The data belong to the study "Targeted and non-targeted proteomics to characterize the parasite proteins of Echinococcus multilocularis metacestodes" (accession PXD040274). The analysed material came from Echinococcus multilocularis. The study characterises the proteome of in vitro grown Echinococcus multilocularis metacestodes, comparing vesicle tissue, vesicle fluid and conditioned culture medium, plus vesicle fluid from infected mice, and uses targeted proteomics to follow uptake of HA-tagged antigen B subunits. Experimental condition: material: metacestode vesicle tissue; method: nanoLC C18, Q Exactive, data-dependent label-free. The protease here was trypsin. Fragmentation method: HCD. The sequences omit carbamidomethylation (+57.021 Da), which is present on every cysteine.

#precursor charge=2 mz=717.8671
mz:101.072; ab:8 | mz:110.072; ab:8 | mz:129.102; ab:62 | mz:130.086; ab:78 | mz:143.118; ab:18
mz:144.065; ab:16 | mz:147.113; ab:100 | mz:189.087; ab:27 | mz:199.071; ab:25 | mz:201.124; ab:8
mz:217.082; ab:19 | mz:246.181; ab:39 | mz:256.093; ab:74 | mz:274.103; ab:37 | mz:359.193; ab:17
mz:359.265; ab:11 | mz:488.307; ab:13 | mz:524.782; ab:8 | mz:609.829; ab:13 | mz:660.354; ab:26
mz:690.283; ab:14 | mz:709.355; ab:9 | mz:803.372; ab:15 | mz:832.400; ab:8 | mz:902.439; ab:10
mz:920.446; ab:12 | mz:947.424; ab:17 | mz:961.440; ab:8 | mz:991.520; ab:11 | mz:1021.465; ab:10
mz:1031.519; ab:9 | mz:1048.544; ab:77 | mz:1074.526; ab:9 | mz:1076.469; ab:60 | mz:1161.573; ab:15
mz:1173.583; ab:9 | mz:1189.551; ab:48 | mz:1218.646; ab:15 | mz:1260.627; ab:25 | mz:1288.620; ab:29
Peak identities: 129.102 = y1-H2O, 130.086 = y1-NH3, 147.113 = y1, 189.087 = a2, 199.071 = b2-H2O, 217.082 = b2, 246.181 = y2, 256.093 = b3-H2O, 274.103 = b3, 359.265 = y3, 488.307 = y4, 524.782 = y9(2+), 609.829 = y11(2+), 660.354 = y12(2+), 709.355 = prec-NH3(2+), 832.400 = b8, 947.424 = b9, 991.520 = y8, 1031.519 = y9-NH3, 1048.544 = y9, 1076.469 = b10, 1189.551 = b11, 1218.646 = y11, 1260.627 = a12, 1288.620 = b12
Putative IDs:
#1 DTGIGMTRDELVK (high, 99%)
Molecular formula: C59H103N17O22S; Precursor mass error: +0.8 ppm; Matched intensity: 83%; Protein: Endoplasmin (EmuJ_001043900, A0A068YD70); Species: Echinococcus multilocularis; Observed mass: 1433.720 Da; Order taken from the database: M6-R8